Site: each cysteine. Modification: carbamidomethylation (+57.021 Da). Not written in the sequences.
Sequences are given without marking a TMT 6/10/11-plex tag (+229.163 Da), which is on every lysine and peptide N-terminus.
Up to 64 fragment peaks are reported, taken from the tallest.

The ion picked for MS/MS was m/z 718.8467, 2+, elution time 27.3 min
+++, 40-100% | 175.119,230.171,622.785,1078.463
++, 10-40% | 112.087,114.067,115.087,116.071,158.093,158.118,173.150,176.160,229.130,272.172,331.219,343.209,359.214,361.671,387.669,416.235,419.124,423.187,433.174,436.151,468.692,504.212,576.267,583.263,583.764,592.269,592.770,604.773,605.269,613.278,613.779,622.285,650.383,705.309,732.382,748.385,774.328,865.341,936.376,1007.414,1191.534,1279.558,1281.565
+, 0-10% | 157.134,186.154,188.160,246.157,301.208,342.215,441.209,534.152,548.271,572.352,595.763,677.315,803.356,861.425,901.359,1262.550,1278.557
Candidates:
* EGCECAAALAR - 99%
Chemical formula: C54[13C]4H98N17[15N]O20S2 | Share of listed intensity explained: 40% | Cleavages seen: 9 of 10 | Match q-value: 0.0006 | Protein match: Dynein axonemal assembly factor 5 (Dnaaf5, B9EJR8) | Position in protein: 183-193 | Taxon: Mus musculus
Ion assignments: 175.119: y1 | 246.157: y2 | 572.352: y6 | 732.382: y7 | 861.425: y8 | 359.214: b1 | 416.235: b2 | 576.267: b3 | 705.309: b4 | 865.341: b5 | 936.376: b6 | 1007.414: b7 | 1191.534: b9 | 158.093: y1-NH3 | 229.130: y2-NH3 | 342.215: y3-NH3 | 331.219: a1 | 548.271: a3 | 677.315: a4 | 112.087: Imm-R-NH3 | 230.171: tag ion

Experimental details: The sample was prepared from Mus musculus. Sample conditions: strain: C57BL/6 background; material: tibialis anterior muscle; health: mixed: healthy and Duchenne muscular dystrophy models; time: 16 weeks of age; multiplexed genotypes: wild type, mdx, mdx52 (3 mice each); fraction: IEF fraction 44. Peptides were generated by digestion with trypsin. The peptide ions were fragmented by HCD; the mass spectrometer was Q Exactive.